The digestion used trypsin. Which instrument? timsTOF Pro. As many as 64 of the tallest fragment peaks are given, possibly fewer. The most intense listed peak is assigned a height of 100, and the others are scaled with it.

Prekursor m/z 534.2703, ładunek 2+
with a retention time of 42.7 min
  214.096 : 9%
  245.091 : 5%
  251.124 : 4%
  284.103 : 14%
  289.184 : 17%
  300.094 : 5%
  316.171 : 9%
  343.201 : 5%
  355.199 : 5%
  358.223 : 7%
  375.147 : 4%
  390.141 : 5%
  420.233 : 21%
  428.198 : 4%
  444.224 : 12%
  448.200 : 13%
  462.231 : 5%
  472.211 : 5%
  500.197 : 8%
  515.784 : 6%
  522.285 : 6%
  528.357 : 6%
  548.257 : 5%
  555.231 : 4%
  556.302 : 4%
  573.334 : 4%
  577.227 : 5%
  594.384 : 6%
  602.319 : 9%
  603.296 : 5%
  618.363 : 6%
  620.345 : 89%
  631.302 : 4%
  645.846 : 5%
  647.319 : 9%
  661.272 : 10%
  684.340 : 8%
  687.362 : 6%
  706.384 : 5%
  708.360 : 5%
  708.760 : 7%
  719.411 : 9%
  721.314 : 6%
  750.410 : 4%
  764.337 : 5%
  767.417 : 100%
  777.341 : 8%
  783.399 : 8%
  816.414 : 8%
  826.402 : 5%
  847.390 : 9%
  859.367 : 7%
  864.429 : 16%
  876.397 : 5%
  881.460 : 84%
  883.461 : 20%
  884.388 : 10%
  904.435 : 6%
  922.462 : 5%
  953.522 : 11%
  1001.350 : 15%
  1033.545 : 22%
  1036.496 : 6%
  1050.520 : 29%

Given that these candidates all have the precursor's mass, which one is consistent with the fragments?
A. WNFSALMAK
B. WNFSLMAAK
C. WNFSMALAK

Final answer: B, WNFSLMAAK.

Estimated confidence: confident
Fragment ions: 284.103 b2-NH3+, 289.184 y3+, 316.171 int LMA, 420.233 y4+, 448.200 b3+, 620.345 y6+, 767.417 y7+, 864.429 y8-NH3+, 881.460 y8+